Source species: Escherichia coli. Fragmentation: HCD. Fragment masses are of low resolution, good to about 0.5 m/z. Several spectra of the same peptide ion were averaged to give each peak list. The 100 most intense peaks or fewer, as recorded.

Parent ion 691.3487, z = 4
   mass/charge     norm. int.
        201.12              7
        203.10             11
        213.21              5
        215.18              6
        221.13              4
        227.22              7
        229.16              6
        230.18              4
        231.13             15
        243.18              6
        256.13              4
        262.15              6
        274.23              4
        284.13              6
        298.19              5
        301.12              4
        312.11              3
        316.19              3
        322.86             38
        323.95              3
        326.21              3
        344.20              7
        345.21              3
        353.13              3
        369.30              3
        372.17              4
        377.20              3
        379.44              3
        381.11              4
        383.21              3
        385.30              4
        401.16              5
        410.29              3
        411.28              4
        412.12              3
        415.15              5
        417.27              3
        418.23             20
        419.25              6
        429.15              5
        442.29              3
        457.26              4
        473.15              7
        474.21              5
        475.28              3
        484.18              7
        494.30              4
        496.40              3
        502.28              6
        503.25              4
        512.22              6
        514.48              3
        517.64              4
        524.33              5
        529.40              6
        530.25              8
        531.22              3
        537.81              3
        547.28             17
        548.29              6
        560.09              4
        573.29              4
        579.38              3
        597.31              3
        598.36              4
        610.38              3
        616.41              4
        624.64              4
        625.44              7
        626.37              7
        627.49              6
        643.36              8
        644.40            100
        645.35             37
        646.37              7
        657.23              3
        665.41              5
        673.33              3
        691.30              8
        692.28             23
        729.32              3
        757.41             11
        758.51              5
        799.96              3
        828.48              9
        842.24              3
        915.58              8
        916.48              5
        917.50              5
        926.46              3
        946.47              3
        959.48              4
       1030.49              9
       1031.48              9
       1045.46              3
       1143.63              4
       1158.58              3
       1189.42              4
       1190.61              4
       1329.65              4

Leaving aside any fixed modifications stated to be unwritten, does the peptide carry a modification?
None.

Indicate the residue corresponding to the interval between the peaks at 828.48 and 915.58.
The two peaks differ by 87.10; this matches serine (S), residue mass 87.03.

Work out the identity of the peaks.
274.23 y2 | 418.23 y4 | 547.28 y5 | 644.40 y6 | 322.86 y6++ | 757.41 y7 | 828.48 y8 | 915.58 y9 | 1030.49 y10 | 1143.63 y11 | 1329.65 y13 | 665.41 y13++ | 231.13 b2 | 473.15 b4 | 530.25 b5 | 643.36 b6 | 326.21 b3-H2O | 512.22 b5-H2O | 203.10 a2 | 316.19 a3 | 419.25 y4 isotope | 531.22 b5 isotope | 548.29 y5 isotope | 645.35 y6 isotope | 758.51 y7 isotope | 916.48 y9 isotope

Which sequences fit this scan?
1) TELEGIFNDSTLLADLDSALPEGSVR - very strong, 99%